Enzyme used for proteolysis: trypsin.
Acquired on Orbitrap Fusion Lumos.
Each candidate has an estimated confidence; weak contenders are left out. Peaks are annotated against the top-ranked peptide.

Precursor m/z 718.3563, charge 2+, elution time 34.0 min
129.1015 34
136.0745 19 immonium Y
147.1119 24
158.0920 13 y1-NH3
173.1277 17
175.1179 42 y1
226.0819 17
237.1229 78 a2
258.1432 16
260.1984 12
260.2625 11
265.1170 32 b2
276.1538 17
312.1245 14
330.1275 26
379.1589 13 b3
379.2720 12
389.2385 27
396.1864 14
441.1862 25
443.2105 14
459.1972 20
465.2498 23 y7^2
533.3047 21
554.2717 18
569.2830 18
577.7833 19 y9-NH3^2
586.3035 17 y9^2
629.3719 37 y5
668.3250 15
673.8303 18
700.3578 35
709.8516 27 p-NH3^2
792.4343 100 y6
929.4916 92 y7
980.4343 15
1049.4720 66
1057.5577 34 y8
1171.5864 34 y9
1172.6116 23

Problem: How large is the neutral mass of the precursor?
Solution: The calculation (m/z − 1.00728) × 2 returns 1434.698 Da.

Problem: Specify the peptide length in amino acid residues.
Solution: Number of residues: 11.

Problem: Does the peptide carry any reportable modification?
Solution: None.

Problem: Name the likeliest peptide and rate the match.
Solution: TYNQHYNNLLR
P(correct): 0.99

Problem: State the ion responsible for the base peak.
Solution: m/z 792.4343 is labelled y6, which refers to the last 6 residues (YNNLLR), charge 1+.

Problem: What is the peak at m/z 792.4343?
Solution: m/z 792.4343 represents y6, namely the last 6 residues (YNNLLR), charge 1+.

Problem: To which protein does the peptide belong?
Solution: Stimulator of interferon genes protein (STING1, Q86WV6), residues 181 to 191.